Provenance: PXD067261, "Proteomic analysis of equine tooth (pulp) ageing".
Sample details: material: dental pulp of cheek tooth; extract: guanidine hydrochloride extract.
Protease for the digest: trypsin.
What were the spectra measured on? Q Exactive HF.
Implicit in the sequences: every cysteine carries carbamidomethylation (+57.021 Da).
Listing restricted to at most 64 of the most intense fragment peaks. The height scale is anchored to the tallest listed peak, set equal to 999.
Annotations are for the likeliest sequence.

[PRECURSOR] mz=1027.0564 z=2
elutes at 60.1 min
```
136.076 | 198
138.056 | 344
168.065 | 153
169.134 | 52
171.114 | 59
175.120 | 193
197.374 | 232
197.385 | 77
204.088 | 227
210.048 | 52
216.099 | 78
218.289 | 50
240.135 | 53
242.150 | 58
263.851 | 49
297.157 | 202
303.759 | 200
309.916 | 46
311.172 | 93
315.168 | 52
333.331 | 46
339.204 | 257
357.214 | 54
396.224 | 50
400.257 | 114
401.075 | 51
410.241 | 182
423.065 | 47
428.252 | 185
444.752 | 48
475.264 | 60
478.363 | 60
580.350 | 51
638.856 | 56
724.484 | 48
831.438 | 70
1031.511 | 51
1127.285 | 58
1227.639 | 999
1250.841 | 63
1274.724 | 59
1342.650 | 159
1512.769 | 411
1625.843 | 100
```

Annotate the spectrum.
171.114 → b_2
175.120 → y_1
216.099 → int GAS
242.150 → b_3
311.172 → b_4-18
315.168 → int GASV
357.214 → int SVIG
400.257 → a_5
410.241 → b_5-18
428.252 → b_5
475.264 → y_4
580.350 → b_7-18
831.438 → y_7
1031.511 → y_9
1227.639 → y_11
1342.650 → y_12
1512.769 → y_14
1625.843 → y_15

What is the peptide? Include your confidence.
1. LGASVIGIDPVAENIETAQR 0.99

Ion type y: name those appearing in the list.
y1, y4, y7, y9, y11, y12, y14 and y15.